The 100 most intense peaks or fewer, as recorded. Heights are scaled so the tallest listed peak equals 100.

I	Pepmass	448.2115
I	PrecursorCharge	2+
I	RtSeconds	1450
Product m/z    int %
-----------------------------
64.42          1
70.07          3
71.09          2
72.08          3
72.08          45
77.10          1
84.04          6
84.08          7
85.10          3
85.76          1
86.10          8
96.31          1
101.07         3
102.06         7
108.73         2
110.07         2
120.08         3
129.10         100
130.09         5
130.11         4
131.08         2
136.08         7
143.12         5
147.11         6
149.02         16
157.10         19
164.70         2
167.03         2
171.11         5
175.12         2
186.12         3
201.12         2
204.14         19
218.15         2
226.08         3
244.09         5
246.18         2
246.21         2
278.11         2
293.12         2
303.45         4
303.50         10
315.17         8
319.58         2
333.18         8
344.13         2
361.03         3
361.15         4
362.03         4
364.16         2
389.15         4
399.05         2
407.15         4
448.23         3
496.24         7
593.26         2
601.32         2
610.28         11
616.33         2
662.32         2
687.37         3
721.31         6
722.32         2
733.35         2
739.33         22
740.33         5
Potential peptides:
- GVENYEGK | very high, 99%
Modifications: none; Molecular formula: C38H58N10O15; Bonds covered: 6 of 7; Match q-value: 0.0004; Neutral mass: 894.408 Da
Peaks accounted for:
m/z 72.08: immonium V
m/z 84.04: immonium E-H2O
m/z 84.08: immonium K-NH3
m/z 102.06: immonium E
m/z 129.10: a2+
m/z 130.09: y1-NH3+
m/z 130.11: a2+ 13C
m/z 136.08: immonium Y
m/z 147.11: y1+
m/z 157.10: b2+
m/z 186.12: y2-H2O+
m/z 204.14: y2+
m/z 226.08: int(EN-H2O)
m/z 244.09: int(EN)
m/z 278.11: int(NY)
m/z 293.12: int(YE)
m/z 315.17: y3-H2O+
m/z 333.18: y3+
m/z 389.15: int(ENY-H2O)
m/z 407.15: int(ENY)
m/z 496.24: y4+
m/z 593.26: y5-NH3+
m/z 610.28: y5+
m/z 721.31: y6-H2O+
m/z 722.32: y6-H2O+ 13C
m/z 739.33: y6+
m/z 740.33: y6+ 13C

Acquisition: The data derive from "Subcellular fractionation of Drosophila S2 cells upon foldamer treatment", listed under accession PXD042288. The biological material was derived from Drosophila melanogaster. Recorded for this sample: material: cultured cells; medium: Schneider's Drosophila medium; time: 48 h. Digest: trypsin. Spectra were acquired by HCD fragmentation; the instrument was Q Exactive HF.